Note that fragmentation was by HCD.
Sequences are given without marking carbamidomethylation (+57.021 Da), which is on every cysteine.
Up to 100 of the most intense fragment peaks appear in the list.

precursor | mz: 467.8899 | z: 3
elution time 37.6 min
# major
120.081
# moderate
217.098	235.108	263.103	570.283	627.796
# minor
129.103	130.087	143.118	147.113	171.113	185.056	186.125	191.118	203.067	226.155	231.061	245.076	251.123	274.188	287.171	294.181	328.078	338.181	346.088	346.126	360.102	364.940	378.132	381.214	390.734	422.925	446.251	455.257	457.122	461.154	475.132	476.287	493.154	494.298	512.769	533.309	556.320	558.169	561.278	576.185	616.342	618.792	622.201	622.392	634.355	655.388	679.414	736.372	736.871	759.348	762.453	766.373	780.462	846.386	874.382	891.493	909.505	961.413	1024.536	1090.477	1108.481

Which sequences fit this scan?
FDDDETGKISFK, probability 0.99

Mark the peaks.
147.113 y1
294.181 y2
381.214 y3
494.298 y4
622.392 y5
679.414 y6
780.462 y7
390.734 y7(2+)
909.505 y8
455.257 y8(2+)
1024.536 y9
512.769 y9(2+)
570.283 y10(2+)
627.796 y11(2+)
263.103 b2
378.132 b3
493.154 b4
622.201 b5
1108.481 b10
129.103 y1-H2O
130.087 y1-NH3
476.287 y4-H2O
762.453 y7-H2O
891.493 y8-H2O
446.251 y8-H2O(2+)
561.278 y10-H2O(2+)
618.792 y11-H2O(2+)
1090.477 b10-H2O
235.108 a2
186.125 internal GK
203.067 internal DD-CO
231.061 internal DD
245.076 internal DE
287.171 internal TGK
346.088 internal DDD
346.126 internal DET
360.102 internal DDE
461.154 internal DDET
475.132 internal DDDE
120.081 immonium F